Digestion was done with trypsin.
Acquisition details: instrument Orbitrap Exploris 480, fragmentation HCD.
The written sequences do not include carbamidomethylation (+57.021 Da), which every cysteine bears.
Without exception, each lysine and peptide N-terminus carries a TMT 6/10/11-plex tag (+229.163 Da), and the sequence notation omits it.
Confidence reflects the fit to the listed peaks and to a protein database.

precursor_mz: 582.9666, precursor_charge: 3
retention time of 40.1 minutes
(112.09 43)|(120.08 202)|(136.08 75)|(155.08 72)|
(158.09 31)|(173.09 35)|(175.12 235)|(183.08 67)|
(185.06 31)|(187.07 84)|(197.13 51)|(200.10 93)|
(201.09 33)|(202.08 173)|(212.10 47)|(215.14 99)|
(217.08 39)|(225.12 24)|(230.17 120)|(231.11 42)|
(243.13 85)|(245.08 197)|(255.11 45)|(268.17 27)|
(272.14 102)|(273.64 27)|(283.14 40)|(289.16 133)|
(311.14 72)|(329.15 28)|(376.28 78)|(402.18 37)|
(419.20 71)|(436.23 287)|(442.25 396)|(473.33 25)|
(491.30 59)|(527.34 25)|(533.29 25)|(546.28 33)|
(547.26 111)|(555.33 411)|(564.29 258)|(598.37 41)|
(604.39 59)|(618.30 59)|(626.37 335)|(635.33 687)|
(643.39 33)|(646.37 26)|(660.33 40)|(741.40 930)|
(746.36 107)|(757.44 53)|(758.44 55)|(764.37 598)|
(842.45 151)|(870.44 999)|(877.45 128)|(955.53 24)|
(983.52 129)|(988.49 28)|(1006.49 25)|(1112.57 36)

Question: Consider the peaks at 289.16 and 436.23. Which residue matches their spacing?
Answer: Difference 147.07, in line with phenylalanine (F) (residue mass 147.07).

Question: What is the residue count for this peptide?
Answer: A total of 13 residues.

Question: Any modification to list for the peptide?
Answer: Negative.

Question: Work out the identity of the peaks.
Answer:
175.12  y1 +R
289.16  y2 +N
436.23  y3 +F
564.29  y4 +Q
635.33  y5 +A
764.37  y6 +E
877.45  y7 +L
1006.49  y8 +E
442.25  b2 +PD
555.33  b3 +L
626.37  b4 +A
741.40  b5 +D
870.44  b6 +E
983.52  b7 +L
1112.57  b8 +E
158.09  y1-NH3
272.14  y2-NH3
419.20  y3-NH3
546.28  y4-H2O
547.26  y4-NH3
618.30  y5-NH3
746.36  y6-H2O
988.49  y8-H2O
527.34  a3
598.37  a4
842.45  a6
955.53  a7
173.09  int. EA-CO
183.08  int. EA-H2O
187.07  int. AD
200.10  int. AQ
201.09  int. EA
215.14  int. EL-CO
217.08  int. DE-CO
225.12  int. EL-H2O
243.13  int. EL
245.08  int. DE
311.14  int. EAQ-H2O
329.15  int. EAQ
112.09  imm(R-NH3)
120.08  imm(F)
230.17  whole tag

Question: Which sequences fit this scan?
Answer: PDLADELEAQFNR
Estimated confidence: 99%
Lower-ranked matches: -

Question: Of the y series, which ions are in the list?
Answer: y1, y2, y3, y4, y5, y6, y7 and y8.

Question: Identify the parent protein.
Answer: Aldehyde dehydrogenase family protein (EG352_12460, A0AAD0YX26, Chryseobacterium indologenes), residues 286 to 298; the same sequence is also encoded elsewhere (other genes: 1).

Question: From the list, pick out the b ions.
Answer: b2, b3, b4, b5, b6, b7 and b8.

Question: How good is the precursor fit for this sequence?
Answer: -0.4 ppm, based on a calculated m/z of 582.9668.